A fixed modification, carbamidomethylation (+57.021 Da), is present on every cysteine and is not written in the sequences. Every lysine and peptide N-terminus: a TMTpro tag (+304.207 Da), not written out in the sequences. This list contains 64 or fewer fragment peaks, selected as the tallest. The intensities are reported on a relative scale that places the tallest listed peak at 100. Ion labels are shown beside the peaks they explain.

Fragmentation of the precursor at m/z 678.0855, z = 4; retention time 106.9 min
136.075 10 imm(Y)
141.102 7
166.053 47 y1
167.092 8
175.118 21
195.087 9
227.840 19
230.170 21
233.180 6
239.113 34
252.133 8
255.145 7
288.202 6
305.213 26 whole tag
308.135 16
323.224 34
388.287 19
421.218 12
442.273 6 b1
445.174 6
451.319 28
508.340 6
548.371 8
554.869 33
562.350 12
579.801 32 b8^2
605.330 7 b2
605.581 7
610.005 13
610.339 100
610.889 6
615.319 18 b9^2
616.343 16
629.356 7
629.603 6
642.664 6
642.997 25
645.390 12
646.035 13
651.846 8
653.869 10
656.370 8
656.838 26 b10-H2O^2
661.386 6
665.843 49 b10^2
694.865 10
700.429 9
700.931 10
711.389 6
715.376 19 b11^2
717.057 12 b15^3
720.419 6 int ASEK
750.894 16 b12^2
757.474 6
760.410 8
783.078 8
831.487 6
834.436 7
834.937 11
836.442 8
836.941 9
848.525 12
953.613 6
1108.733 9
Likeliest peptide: HYRGPAGDATVASEKES(ph)VM(ox) [uncertain, 50%]; HYRGPAGDATVAS(ph)EKESVM(ox) [uncertain, 45%]
The site of the modification is ambiguous.
Protein's organism: Homo sapiens
Measured neutral mass: 2708.313 Da

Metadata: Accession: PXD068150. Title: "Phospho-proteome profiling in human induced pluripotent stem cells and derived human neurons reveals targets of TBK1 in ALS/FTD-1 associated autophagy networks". The sample originates from Homo sapiens. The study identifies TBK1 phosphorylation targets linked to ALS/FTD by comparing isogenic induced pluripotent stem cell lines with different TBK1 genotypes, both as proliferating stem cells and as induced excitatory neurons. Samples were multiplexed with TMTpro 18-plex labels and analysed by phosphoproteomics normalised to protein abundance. Sample details: method: TMTpro 18-plex, Orbitrap HCD MS2. Proteolysis: trypsin. The spectra were recorded with HCD fragmentation.